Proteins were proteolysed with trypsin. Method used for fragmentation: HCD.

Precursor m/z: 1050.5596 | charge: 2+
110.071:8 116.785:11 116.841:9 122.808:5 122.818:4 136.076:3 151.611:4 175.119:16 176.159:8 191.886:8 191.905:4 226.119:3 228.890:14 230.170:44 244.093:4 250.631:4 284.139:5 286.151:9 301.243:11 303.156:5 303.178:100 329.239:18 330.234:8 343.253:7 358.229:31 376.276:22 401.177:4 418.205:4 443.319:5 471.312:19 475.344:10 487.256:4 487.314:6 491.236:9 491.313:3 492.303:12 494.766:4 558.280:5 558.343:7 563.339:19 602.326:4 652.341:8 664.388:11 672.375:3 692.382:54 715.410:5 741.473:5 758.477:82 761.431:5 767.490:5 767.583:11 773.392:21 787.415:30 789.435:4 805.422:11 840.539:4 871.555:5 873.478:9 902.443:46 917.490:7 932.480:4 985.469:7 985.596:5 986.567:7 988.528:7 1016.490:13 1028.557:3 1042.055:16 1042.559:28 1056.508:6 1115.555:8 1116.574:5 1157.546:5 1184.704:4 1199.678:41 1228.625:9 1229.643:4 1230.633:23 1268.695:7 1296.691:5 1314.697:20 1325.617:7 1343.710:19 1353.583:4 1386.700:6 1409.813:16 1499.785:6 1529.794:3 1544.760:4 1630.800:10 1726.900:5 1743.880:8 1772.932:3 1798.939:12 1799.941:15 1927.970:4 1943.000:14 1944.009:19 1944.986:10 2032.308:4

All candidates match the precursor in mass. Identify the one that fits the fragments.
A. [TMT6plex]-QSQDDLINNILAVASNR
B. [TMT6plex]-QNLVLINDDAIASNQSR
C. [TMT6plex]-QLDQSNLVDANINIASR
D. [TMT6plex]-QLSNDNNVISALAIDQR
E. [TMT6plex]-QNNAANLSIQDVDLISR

The answer is D.

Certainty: 90%
Matched peaks: 175.119 = y1, 230.170 = cleaved tag, 286.151 = y2-NH3, 303.178 = y2, 330.234 = a1, 358.229 = b1, 401.177 = y3-NH3, 418.205 = y3, 443.319 = a2, 471.312 = b2, 558.343 = b3, 602.326 = y5, 715.410 = y6, 787.415 = b5, 873.478 = y8, 986.567 = y9, 1042.055 = prec-NH3 2+, 1042.559 = prec-NH3 2+ isotope, 1199.678 = y11, 1314.697 = b10
Apparently also in the isolation window: [TMT6plex]-VYAEPQAQNIPWVK[TMT6plex], charge 2, m/z 1051.10; its peaks: 376.276 = y1, 475.344 = y2, 492.303 = b2, 563.339 = b3, 692.382 = b4, 758.477 = y4, 789.435 = b5, 871.555 = y5, 917.490 = b6, 988.528 = b7, 1184.704 = y8, 1230.633 = b9, 1343.710 = b10, 1409.813 = y10